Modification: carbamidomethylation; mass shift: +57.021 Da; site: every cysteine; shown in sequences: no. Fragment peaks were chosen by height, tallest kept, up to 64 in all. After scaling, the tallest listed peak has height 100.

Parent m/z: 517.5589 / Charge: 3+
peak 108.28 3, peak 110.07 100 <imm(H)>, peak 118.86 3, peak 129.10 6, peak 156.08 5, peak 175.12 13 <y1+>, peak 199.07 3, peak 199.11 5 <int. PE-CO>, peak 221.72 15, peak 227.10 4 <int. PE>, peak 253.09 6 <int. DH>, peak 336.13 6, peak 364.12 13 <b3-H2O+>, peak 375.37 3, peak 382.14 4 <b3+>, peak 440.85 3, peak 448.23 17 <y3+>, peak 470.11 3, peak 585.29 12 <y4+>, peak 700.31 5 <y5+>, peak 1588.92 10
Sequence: EDHPEDKDHSWR 0.90
Modifications: none
Precursor mass error: +0.2 ppm
Intensity explained: 75%
Bonds covered: 5 of 11
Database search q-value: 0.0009
Measured neutral mass: 1549.655 Da
Order not shown by the fragments: E1-H3, P4-K7, S10-W11

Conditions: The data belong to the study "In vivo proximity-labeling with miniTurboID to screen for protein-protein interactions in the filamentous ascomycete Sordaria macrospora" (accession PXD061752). Species of origin: Sordaria macrospora. Proximity labeling (BioID) with a smaller miniTurboID biotin ligase was tested in the filamentous fungus Sordaria macrospora, using the STRIPAK interactor SCI1 as bait. Strains expressing SCI1-TurboID, SCI1-miniTurboID (complementing a sci1 deletion) or free TurboID (control) were grown in three biological replicates, and biotinylated proteins were enriched and identified by label-free LC-MS. Recorded for this sample: material: mycelium, biotin affinity-enriched proteins; medium: Biomalt maize medium. For digestion, trypsin was used. The experiment used Q Exactive HF as its mass spectrometer. Peaks come from MaxQuant's processed lists, in which most multiply charged fragments are given as 1+.